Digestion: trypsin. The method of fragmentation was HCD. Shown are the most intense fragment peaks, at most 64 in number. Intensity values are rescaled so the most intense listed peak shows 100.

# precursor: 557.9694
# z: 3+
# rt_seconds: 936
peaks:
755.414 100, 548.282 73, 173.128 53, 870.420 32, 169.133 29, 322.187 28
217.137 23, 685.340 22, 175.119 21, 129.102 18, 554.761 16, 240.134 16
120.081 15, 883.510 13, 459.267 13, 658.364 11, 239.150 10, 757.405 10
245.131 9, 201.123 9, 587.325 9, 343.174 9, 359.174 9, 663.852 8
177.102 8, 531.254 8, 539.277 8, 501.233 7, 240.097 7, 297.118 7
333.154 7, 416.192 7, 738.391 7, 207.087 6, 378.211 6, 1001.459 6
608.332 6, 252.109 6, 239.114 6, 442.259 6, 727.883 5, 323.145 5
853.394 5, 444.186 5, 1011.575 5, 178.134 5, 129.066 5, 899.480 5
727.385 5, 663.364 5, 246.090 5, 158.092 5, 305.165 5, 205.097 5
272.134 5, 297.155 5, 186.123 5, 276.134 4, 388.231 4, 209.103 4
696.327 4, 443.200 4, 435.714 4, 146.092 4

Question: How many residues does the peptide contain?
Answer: The peptide is 15 residues long.

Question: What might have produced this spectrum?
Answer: SLQQGFQKPAQAVNR (prob. 0.99)

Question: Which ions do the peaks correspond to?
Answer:
120.081,imm. F
158.092,y1-NH3
173.128,a2
175.119,y1
201.123,b2
272.134,y2-NH3
297.155,int PAQ
333.154,int QGF
378.211,y7++
388.231,y3
442.259,y8++
459.267,y4
587.325,y5
608.332,y11++
658.364,y6
663.852,y12-NH3++
727.883,y13-NH3++
738.391,y7-NH3
755.414,y7
883.510,y8
899.480,b8-H2O
1011.575,y9